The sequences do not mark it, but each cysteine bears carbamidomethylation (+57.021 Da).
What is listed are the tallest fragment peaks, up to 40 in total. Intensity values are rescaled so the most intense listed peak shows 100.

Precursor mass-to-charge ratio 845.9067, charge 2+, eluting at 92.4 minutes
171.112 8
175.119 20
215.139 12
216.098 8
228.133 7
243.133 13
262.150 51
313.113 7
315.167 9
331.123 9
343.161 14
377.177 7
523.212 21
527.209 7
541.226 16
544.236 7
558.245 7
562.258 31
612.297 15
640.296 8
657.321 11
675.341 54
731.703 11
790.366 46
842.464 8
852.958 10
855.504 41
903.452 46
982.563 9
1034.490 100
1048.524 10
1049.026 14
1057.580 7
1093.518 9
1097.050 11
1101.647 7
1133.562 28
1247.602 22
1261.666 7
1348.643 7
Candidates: {"LGGDTNVMLDLGQDSR": 0.99}
Elemental formula: C68H115N21O27S
Error: -0.2 ppm
Share of listed intensity explained: 70%
Cleavages seen: 13 of 15
Order not shown by the fragments: L1-G2, G12-Q13
Marked peaks: 175.119 = y1, 262.150 = y2, 377.177 = y3, 562.258 = y5, 675.341 = y6, 790.366 = y7, 903.452 = y8, 1034.490 = y9, 1133.562 = y10, 1247.602 = y11, 1348.643 = y12, 171.112 = b2, 228.133 = b3, 343.161 = b4, 558.245 = b6, 657.321 = b7, 541.226 = b6-NH3, 640.296 = b7-NH3, 315.167 = a4, 216.098 = internal TN, 313.113 = internal DTN-H2O, 331.123 = internal DTN

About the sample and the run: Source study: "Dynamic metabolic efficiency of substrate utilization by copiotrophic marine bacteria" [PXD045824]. The study's record names Alteromonas macleodii and Ruegeria pomeroyi DSS-3. Sample details: strain: DSS-3; material: cells; medium: acetate. Peptides were generated by digestion with trypsin. The data come from Orbitrap Fusion.